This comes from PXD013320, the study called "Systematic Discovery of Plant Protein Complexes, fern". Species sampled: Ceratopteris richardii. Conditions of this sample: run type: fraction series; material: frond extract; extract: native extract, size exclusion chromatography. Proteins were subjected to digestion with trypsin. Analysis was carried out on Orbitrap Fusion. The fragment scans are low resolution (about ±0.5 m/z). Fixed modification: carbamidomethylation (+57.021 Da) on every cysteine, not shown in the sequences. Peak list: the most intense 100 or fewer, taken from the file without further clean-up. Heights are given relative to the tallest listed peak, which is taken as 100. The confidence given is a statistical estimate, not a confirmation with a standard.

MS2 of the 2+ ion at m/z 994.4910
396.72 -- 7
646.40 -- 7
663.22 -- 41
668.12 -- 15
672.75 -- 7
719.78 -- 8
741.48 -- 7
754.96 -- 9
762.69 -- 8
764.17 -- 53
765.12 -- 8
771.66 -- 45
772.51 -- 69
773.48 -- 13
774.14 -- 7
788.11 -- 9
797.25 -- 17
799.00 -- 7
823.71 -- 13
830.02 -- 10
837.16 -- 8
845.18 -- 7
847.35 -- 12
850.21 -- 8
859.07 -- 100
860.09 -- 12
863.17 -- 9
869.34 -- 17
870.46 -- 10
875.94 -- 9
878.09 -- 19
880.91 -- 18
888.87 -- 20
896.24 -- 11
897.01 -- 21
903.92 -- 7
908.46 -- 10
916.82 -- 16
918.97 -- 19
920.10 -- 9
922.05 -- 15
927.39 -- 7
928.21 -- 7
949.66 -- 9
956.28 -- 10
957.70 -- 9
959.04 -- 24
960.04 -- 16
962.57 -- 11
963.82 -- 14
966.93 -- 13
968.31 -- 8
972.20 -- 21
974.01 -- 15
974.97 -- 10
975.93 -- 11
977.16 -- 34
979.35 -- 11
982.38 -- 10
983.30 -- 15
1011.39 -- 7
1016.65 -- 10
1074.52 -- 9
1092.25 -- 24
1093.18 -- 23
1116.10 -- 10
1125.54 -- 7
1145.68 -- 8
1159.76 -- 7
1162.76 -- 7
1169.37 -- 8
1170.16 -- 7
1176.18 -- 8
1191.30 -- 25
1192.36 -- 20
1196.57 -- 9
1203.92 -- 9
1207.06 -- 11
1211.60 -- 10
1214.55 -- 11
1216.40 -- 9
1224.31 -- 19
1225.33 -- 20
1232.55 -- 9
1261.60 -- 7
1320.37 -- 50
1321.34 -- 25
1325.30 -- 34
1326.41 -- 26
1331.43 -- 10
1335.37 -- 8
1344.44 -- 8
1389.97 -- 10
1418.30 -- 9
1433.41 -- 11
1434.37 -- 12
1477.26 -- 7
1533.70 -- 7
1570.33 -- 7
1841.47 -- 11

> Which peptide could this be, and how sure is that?
GVDPWIEVDGGVTPANAYK - 99%

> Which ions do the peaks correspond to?
663.22 y6, 668.12 b6, 764.17 y7, 765.12 y7 M+1, 797.25 b7, 845.18 y8-18, 859.07 y16(2+), 863.17 y8, 878.09 b8-18, 896.24 b8, 977.16 y10, 1011.39 b9, 1092.25 y11, 1191.30 y12, 1192.36 y12 M+1, 1224.31 b12, 1320.37 y13, 1321.34 y13 M+1, 1325.30 b13, 1326.41 b13 M+1, 1433.41 y14, 1841.47 b18